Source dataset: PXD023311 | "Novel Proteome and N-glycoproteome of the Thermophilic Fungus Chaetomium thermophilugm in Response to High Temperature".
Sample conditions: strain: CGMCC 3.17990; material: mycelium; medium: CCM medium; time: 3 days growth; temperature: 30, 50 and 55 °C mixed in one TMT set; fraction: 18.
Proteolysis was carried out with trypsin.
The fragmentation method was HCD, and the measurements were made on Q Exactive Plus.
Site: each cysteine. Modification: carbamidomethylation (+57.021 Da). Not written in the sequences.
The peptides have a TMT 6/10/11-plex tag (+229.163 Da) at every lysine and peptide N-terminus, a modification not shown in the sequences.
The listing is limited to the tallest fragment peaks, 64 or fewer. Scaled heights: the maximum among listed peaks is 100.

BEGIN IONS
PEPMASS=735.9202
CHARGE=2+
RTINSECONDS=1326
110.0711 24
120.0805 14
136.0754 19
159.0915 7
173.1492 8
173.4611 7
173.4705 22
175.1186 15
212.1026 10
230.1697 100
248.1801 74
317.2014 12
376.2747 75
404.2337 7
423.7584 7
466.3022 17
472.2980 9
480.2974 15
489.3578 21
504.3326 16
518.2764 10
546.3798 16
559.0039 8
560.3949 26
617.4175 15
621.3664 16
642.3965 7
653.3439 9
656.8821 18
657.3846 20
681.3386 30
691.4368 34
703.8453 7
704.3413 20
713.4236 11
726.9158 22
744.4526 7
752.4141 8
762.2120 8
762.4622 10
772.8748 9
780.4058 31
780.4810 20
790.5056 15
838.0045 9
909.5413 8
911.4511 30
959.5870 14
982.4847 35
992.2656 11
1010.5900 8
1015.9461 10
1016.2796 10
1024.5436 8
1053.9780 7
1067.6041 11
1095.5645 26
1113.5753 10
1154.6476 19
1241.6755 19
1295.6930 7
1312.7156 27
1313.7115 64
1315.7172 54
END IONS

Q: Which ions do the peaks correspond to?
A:
376.27: y1
489.36: y2
560.39: y3
691.44: y4
790.51: y5
1010.59: y7
1067.60: y8
1154.65: y9
317.20: b1
404.23: b2
518.28: b4
681.34: b5
780.41: b6
911.45: b7
982.48: b8
1095.56: b9
653.34: a5
752.41: a6
726.92: parent-H2O 2+
136.08: imm. Y
230.17: whole tag

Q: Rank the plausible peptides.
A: SSGGYVMALK
ID confidence: 0.99

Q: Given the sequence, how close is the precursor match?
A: The m/z should be 735.9232 in theory, so the error is -4.0 ppm.

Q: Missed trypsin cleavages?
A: Missed cleavages: none.

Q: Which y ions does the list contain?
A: y1, y2, y3, y4, y5, y7, y8 and y9.